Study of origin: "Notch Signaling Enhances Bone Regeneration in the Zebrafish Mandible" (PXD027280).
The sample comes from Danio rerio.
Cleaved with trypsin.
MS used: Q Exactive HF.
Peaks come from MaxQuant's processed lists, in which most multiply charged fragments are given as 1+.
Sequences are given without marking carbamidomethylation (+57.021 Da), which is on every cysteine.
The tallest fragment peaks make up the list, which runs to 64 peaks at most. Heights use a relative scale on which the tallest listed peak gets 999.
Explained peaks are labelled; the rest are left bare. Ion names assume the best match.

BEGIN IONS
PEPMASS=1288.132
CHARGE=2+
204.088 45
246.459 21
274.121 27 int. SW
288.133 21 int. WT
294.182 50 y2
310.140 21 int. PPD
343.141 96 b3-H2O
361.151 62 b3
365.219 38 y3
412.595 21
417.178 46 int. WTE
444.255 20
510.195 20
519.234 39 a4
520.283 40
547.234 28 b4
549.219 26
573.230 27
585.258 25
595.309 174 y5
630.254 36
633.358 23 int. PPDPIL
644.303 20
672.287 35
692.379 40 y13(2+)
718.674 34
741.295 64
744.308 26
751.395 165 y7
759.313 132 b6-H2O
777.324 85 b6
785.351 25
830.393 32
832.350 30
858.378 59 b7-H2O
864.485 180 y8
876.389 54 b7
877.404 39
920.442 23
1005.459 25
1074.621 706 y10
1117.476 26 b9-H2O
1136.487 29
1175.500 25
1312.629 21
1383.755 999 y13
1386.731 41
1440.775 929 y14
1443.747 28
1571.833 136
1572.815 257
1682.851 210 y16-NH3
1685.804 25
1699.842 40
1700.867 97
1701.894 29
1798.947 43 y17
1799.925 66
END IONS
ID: SSWWTEVQMGPPDPILGVTEAFK - 99%
Formula: C119H175N27O35S
Calculated mass: 2574.2465 Da
Intensity explained: 75%
Bond coverage: 12 of 22
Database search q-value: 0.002
Precursor neutral mass: 2574.249 Da
Termini: one end was not made by the enzyme
Order not shown by the fragments: S1-W3, T5-E6, Q8-M9, P11-D13, P14-I15, G17-V18, T19-E20, F22-K23